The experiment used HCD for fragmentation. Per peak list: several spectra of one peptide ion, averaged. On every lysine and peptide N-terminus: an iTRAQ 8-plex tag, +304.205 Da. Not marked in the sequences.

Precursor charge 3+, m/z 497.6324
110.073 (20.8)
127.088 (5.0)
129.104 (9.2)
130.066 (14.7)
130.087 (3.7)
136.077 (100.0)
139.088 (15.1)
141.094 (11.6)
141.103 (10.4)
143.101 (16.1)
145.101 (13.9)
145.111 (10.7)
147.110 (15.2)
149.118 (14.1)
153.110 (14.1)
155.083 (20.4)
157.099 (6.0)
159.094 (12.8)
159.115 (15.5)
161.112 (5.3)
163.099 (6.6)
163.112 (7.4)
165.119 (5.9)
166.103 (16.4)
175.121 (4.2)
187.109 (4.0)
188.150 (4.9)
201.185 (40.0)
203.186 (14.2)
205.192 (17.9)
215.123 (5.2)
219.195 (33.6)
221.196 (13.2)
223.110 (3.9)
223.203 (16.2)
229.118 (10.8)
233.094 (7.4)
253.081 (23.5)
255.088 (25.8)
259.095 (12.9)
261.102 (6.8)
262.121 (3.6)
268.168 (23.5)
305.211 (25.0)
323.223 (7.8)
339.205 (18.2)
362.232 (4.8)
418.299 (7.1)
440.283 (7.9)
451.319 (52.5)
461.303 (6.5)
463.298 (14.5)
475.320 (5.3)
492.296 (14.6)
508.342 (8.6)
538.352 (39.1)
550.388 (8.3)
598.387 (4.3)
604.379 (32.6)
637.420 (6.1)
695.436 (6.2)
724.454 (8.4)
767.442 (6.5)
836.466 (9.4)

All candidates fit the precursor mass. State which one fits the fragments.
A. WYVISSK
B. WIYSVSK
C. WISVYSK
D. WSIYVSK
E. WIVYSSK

Option B, WIYSVSK. Ion matches (b and y): 2 for A, 6 for B, 3 for C, 3 for D and 3 for E.

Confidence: secure, 99%
Peak assignments:
136.077: Y immonium
451.319: y1
538.352: y2
604.379: b2
305.211: intact tag
492.296: y6-NH3++
463.298: a1
159.094: W immonium
836.466: b4-H2O
724.454: y4
767.442: b3
637.420: y3